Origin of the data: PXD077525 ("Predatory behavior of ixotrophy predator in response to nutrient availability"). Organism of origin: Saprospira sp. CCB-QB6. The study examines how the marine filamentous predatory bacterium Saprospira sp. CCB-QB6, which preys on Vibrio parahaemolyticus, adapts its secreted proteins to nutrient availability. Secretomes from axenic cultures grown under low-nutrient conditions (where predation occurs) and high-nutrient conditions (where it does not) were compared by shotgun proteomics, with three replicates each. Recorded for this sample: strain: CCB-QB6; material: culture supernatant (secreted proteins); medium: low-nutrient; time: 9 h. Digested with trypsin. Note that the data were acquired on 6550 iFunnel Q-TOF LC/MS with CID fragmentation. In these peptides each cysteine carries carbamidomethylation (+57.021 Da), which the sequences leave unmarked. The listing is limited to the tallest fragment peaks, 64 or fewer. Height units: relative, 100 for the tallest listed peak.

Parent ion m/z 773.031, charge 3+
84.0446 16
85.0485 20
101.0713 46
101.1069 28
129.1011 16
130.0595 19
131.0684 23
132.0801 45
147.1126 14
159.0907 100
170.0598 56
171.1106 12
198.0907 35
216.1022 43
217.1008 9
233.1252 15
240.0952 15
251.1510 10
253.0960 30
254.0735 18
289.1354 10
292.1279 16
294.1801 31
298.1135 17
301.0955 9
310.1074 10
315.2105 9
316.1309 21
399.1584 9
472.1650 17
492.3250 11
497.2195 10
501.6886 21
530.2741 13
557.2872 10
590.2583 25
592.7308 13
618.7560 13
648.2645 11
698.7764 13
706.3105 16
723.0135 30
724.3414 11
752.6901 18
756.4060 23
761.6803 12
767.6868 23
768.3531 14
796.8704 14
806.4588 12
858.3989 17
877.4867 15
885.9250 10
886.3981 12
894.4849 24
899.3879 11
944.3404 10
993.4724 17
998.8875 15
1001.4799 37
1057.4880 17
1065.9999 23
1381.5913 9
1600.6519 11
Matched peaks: 147.1126 = y1+, 294.1801 = y2+, 492.3250 = y4+, 806.4588 = y6+, 877.4867 = y7+, 756.4060 = y12++, 1001.4799 = y16++, 1065.9999 = y17++, 316.1309 = b2+, 472.1650 = b7++, 129.1011 = y1-H2O+, 1057.4880 = y17-NH3++, 298.1135 = b2-H2O+, 399.1584 = b3-H2O+, 648.2645 = b10-NH3++, 84.0446 = imm(Q-NH3), 101.0713 = imm(Q), 101.1069 = imm(K), 159.0907 = imm(W)
Leading candidate: WQ(deam)TNCDHIQQQAWQVVFK
Estimated confidence: near certain
Elemental formula: C104H149N29O30S
Theoretical neutral mass: 2316.0746 Da
Explained intensity: 37%
Backbone bonds with an ion: 9 of 17
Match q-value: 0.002
From protein: Gliding motility-associated C-terminal domain-containing protein (SapgrDRAFT_0060, J0XSD6)
Location: 332-349
Measured neutral mass: 2316.071 Da
Order not shown by the fragments: T3-D6, I8-Q11, W13-Q14